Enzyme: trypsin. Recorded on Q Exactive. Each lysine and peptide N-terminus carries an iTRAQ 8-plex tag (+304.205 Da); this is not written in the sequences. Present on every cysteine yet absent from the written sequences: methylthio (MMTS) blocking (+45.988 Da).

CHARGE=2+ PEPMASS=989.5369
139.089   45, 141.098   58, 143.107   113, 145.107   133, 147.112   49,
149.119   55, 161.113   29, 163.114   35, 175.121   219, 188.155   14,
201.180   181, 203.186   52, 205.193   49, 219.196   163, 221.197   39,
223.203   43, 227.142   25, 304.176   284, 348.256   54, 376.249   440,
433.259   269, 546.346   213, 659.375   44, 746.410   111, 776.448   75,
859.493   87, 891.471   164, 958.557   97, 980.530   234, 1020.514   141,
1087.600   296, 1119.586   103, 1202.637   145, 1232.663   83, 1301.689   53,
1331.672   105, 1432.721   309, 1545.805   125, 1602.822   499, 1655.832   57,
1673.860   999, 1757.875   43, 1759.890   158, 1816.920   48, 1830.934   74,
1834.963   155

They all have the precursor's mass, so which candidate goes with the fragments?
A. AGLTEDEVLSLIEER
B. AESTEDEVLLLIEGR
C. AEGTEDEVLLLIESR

A, which is AGLTEDEVLSLIEER.

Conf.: 99%
Matched peaks: y1 = 175.121 | a1 = 348.256 | b1 = 376.249 | b3 = 546.346 | y5 = 659.375 | y6 = 746.410 | b5 = 776.448 | y7 = 859.493 | b6 = 891.471 | y8 = 958.557 | prec-H2O²⁺ = 980.530 | b7 = 1020.514 | y9 = 1087.600 | b8 = 1119.586 | y10 = 1202.637 | b9 = 1232.663 | b10-H2O = 1301.689 | y11 = 1331.672 | y12 = 1432.721 | y13 = 1545.805 | y14 = 1602.822